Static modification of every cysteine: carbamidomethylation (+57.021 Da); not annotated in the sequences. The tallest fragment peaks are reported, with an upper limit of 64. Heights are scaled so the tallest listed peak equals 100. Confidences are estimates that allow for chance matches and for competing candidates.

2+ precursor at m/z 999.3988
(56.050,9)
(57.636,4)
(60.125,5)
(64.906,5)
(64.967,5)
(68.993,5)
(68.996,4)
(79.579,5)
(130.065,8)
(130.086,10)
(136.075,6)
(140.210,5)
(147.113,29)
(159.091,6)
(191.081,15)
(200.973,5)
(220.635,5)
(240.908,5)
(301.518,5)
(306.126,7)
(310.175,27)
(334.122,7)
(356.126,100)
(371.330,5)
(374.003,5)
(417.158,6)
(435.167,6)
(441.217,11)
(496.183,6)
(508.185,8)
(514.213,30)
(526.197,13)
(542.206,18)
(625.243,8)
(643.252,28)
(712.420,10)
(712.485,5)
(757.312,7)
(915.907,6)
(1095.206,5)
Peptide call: EPM(ox)WTSNYDTNSDMYK
Estimated probability: 90%
PTMs: oxidation on M3 | Formula: C85H120N20O32S2 | Calculated monoisotopic mass: 1996.7819 Da | Mass error: +0.6 ppm | Bonds covered: 4 of 15 | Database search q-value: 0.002 | Precursor neutral mass: 1996.783 Da | Order taken from the database: E1-T10, N11-D13
Annotation:
130.09  y(1)-NH3
136.08  immonium Y
147.11  y(1)
159.09  immonium W
306.13  internal-M(ox)W-CO
310.18  y(2)
334.12  internal-M(ox)W
356.13  b(3)-H2O
417.16  internal-M(ox)WT-H2O
435.17  internal-M(ox)WT
441.22  y(3)
542.21  b(4)-H2O
643.25  b(5)-H2O
757.31  y(6)

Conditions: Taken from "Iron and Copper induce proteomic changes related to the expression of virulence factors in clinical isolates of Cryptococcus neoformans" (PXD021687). The origin of the sample is Cryptococcus neoformans VNI. The study asks how combined iron and copper exposure changes the cytoplasmic proteome of two clinical isolates of Cryptococcus neoformans var. grubii VNI with high and low pathogenicity. Each isolate was grown in minimal medium with or without 50 µM iron plus 500 µM copper, in four biological replicates, and the conditions were compared by label-free quantitative proteomics. The digest was prepared with trypsin. Instrument: Q Exactive HF.